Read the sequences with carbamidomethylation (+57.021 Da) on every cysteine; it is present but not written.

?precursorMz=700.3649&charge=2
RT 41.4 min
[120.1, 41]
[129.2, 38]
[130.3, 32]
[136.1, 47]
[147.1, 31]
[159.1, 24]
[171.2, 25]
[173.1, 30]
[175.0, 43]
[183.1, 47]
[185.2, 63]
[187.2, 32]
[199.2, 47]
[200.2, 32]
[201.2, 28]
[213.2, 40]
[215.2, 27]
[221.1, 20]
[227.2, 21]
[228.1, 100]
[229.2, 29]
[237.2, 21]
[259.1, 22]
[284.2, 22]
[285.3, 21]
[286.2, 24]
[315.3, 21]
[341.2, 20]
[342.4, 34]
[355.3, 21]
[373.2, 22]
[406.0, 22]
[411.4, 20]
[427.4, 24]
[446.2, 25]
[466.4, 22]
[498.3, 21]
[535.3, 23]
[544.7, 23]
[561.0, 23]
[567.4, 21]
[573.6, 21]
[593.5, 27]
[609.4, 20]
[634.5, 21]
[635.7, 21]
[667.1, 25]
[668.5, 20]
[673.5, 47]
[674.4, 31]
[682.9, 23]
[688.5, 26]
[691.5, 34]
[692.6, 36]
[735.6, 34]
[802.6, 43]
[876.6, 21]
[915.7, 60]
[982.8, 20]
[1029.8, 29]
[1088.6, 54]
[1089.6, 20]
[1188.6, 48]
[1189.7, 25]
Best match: IPTPDALVESAMR
Reliability: firm
Alternatives: none in contention
Precursor error: -1.8 ppm
Share of listed intensity explained: 18%
Bonds covered: 5 of 12
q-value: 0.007
Order not fixed by the main ion series: I1-T3, P4-D5, A6-L7, E9-M12
Ions assigned: 175.0 is y1 +R | 593.5 is y5 | 692.6 is y6 +V | 876.6 is y8 +AL | 1088.6 is y10 +PD | 446.2 is y4-H2O | 183.1 is a2 | 284.2 is a3 | 567.4 is a6 | 691.5 is precursor-H2O++ | 1089.6 is y10 M+1

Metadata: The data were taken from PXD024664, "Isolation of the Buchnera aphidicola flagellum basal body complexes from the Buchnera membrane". organism=Buchnera aphidicola str. APS (Acyrthosiphon pisum). Protease for the digest: trypsin. Recorded on Orbitrap Fusion. MS2 resolution: low (0.5 m/z tolerance).